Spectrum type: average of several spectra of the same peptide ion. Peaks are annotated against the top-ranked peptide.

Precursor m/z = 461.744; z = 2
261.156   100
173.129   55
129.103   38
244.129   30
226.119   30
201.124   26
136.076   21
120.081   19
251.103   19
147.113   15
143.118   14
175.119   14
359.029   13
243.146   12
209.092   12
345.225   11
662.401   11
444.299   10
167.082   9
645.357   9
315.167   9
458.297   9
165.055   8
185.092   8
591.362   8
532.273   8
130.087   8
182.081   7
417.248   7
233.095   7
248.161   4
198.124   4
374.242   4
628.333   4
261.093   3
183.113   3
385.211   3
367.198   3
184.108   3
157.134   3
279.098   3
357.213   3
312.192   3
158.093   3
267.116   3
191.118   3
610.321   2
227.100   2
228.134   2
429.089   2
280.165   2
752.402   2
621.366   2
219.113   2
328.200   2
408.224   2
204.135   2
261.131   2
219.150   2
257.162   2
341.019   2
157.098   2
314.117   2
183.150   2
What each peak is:
ion	m/z
y1 +R	175.119
y3 +AV	345.225
y5 +FV	591.362
y6 +A	662.401
b2 +EM	261.093
y1-NH3	158.093
y2-NH3	257.162
y3-NH3	328.200
b3-H2O	314.117
a2	233.095
immonium F	120.081
Top candidate: EMAFVAVR
P(correct): 0.99
PTMs: none
Explained intensity: 13%
From protein: Peptidyl-lysine N-acetyltransferase PatZ (patZ, P76594)
Residues: 778-785
Species: Escherichia coli

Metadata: The sample was taken from Escherichia coli. Note that fragmentation was by HCD.